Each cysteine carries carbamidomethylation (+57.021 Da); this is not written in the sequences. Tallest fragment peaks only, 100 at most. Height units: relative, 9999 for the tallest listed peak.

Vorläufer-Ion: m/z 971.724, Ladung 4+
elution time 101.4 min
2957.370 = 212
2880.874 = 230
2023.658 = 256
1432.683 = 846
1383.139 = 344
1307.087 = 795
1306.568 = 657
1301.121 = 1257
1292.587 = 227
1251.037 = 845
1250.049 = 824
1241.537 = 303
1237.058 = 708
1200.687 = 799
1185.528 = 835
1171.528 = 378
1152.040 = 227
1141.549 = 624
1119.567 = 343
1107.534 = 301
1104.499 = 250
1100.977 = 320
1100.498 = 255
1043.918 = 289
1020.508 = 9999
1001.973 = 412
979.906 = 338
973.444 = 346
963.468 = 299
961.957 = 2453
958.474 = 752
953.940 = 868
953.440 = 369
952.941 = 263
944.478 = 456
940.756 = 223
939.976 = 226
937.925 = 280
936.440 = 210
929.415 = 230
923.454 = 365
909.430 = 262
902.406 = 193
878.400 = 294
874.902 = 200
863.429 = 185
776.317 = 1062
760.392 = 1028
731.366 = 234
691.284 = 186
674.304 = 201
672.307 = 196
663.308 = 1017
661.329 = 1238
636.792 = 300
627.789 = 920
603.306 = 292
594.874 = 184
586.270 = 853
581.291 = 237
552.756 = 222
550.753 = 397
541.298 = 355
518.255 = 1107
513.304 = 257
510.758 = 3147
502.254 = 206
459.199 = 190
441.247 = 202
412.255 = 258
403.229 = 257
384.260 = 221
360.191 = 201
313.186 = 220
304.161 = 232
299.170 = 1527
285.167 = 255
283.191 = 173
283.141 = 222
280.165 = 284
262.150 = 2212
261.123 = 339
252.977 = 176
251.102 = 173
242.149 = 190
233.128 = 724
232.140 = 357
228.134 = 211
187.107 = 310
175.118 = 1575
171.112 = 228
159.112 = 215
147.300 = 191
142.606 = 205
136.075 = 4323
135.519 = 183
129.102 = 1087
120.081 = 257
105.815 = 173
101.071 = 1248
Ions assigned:
| m/z | ion |
|---|---|
| 175.118 | y1 +R |
| 262.150 | y2 +S |
| 661.329 | y6 |
| 760.392 | y7 +V |
| 923.454 | y8 +Y |
| 1020.508 | y9 +P |
| 510.758 | y9 2+ |
| 1119.567 | y10 +V |
| 459.199 | b4 |
| 776.317 | b7 +TTD |
| 1100.498 | b10 +PVQ |
| 550.753 | b10 2+ |
| 1171.528 | b11 +A |
| 586.270 | b11 2+ |
| 636.792 | b12 2+ +T |
| 672.307 | b13 2+ +A |
| 937.925 | b19 2+ |
| 1001.973 | b20 2+ +K |
| 1301.121 | b26 2+ |
| 627.789 | b12-H2O 2+ |
| 663.308 | b13-H2O 2+ |
| 878.400 | b18-H2O 2+ |
| 929.415 | b19-NH3 2+ |
| 1141.549 | b23-H2O 2+ |
| 159.112 | internal-SV-CO |
| 171.112 | internal-AV |
| 187.107 | internal-SV |
| 228.134 | internal-VQ |
| 233.128 | internal-PY-CO |
| 261.123 | internal-PY |
| 299.170 | internal-VQA |
| 360.191 | internal-YVP |
| 101.071 | Imm-Q |
| 136.075 | Imm-Y |
Likeliest peptide: TGYHTTDPVQATASQGSATKPISVSDYVPYVNAVDSR with an M+1 precursor (prob. 90%)
Monoisotopic mass: 3881.8708 Da
Explained intensity: 60%
From protein: Roquin-2 (RC3H2, Q9HBD1)
Precursor neutral mass: 3882.867 Da (M+1 peak)
Order not fixed by the main ion series: T1-H4, T5-D7, P8-Q10, S14-T19, P21-D26, N32-D35

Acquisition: The sample analysed here came from Homo sapiens. Recorded for this sample: method: strong cation exchange fractionation; extract: strong cation exchange peptide fraction; fraction: SCX fraction 5. Digested with trypsin. Fragment ions were generated by HCD.